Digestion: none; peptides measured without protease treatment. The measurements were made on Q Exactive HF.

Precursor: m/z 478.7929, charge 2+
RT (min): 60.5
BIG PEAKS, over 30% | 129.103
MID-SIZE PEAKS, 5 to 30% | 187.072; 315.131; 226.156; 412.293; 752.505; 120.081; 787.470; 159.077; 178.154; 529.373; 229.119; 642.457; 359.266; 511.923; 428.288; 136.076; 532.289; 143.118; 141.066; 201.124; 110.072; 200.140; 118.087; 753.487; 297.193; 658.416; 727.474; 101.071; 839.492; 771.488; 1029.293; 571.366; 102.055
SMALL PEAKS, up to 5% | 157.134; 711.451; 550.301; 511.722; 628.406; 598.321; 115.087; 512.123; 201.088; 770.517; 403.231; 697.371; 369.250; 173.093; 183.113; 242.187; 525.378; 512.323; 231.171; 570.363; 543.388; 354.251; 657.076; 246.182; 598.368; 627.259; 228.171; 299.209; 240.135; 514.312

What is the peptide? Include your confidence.
GEQLGIKLV
Est. probability: 0.99

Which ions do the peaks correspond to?
101.07,imm Q
102.06,imm E
118.09,y1
159.08,a2
187.07,b2
231.17,y2
299.21,int. GIK
315.13,b3
359.27,y3
412.29,int. LGIK
529.37,y5
598.32,b6
642.46,y6
753.49,y7-17
770.52,y7

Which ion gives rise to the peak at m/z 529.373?
The peak at m/z 529.373 comes from y5, that is, the last 5 residues (GIKLV), charge 1+.

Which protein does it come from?
Ligand of Numb protein X 2 (LNX2, Q8N448), residues 348 to 356.